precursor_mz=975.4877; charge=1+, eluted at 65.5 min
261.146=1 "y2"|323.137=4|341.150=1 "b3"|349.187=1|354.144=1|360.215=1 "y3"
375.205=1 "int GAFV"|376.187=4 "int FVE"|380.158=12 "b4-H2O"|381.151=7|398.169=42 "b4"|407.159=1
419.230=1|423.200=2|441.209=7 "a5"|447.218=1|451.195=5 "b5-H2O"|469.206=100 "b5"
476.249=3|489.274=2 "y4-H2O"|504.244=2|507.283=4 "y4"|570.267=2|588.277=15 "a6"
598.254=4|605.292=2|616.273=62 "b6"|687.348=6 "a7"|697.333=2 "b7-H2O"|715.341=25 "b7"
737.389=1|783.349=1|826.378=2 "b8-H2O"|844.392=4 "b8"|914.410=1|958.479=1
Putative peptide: [-17.0265]-QQTGAFVEI
Confidence in the match: secure
Mods: cyclisation to pyroglutamate on the N-terminus; Molecular formula: C44H66N10O15; Calculated monoisotopic mass: 974.4709 Da; Precursor error: +9.8 ppm; Matched intensity: 89%; Stretches of unproven order: Q1-T3

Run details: Sample species: Homo sapiens. Sample conditions: material: pancreatic islets; clinical group: non-diabetic donor; treatment: none (untreated); extract: HLA class I-bound peptides (W6/32 immunoprecipitation). No protease digestion was performed before the peptides were measured. Spectra were acquired on timsTOF SCP.